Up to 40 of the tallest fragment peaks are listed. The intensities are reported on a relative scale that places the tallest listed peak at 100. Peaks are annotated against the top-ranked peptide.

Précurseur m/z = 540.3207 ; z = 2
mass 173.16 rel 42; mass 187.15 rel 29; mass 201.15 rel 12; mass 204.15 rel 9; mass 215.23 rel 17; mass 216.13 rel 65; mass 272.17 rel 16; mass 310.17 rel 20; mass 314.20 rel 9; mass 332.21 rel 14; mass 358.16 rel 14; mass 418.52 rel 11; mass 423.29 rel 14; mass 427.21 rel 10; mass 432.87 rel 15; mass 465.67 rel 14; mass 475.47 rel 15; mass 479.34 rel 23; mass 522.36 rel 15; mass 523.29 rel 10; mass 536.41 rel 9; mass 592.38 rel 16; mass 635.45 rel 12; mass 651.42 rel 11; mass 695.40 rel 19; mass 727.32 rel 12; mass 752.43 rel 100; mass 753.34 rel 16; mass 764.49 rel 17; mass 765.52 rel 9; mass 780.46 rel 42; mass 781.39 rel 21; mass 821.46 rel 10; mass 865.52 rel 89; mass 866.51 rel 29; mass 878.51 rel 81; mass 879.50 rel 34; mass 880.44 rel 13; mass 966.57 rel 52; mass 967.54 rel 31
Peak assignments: 187.15 is a2; 215.23 is b2; 310.17 is y2; 423.29 is y3; 536.41 is y4; 651.42 is y5; 752.43 is b7-H2O; 753.34 is b7-H2O 13C; 764.49 is y6; 765.52 is y6 13C; 865.52 is y7; 866.51 is y7 13C; 966.57 is y8; 967.54 is y8 13C
Match: ITTLDLLYK, high, 99%
Mods: none | Precursor mass error: -0.5 ppm | Intensity explained: 44% | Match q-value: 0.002 | Order not shown by the fragments: Y8-K9

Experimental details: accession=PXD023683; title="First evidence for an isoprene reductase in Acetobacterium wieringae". Experimental condition: organism: enrichment culture (Acetobacterium wieringae and Comamonas sp.); material: cells; medium: H2/bicarbonate minimal medium; treatment: isoprene; time: 10 days. Cleavage enzyme: trypsin. The spectra come from Orbitrap Fusion Lumos, and fragmentation was by HCD. The fragment scans are low resolution (about ±0.5 m/z).